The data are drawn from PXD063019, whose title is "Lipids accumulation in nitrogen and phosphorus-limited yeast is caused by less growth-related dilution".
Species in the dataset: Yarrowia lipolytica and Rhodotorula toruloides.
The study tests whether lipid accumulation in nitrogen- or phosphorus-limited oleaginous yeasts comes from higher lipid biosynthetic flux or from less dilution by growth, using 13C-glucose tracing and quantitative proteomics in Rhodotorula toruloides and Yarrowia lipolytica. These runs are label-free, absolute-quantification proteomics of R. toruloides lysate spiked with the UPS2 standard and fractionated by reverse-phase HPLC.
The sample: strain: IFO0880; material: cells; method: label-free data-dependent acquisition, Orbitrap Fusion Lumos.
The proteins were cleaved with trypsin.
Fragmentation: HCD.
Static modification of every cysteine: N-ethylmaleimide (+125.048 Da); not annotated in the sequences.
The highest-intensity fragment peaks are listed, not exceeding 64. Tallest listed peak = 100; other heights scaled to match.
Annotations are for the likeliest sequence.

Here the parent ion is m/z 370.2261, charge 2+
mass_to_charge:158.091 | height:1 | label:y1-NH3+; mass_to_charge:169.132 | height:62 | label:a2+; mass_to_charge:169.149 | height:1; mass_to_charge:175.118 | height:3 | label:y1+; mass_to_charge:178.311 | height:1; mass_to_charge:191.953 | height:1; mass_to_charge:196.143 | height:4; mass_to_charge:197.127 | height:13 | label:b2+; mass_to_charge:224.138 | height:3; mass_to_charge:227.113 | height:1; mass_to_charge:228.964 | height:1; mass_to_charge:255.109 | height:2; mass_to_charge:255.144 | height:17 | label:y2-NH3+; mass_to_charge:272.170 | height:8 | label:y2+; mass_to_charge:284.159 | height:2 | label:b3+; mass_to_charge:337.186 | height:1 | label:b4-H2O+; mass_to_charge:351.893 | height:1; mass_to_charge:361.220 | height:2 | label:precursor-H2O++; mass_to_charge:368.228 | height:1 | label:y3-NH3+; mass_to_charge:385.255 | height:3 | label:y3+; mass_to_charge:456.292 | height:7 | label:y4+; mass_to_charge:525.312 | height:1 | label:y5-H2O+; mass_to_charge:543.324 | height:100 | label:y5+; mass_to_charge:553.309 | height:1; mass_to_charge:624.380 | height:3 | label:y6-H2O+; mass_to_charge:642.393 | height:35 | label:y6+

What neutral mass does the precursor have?
Neutral mass = 2 × (m/z − 1.00728) = 738.438 Da.

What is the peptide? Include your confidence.
PVSAIPR
Posterior probability: 99%

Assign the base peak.
m/z 543.324 is assigned as y5+, that is, the last 5 residues (SAIPR), charge 1+.

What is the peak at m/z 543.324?
m/z 543.324 is identified as y5+, representing the last 5 residues (SAIPR), charge 1+.

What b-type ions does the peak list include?
b2 and b3.

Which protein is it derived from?
BY PROTMAP: gi|342319468|gb|EGU11416.1| Anaphase promoting complex subunit 1 [Rhodotorula glutinis ATCC 204091] (FGENESH: predicted gene_13.71, A0A0K3CPK3, Rhodotorula toruloides), residues 13 to 19; number of other genes with the same peptide: 3.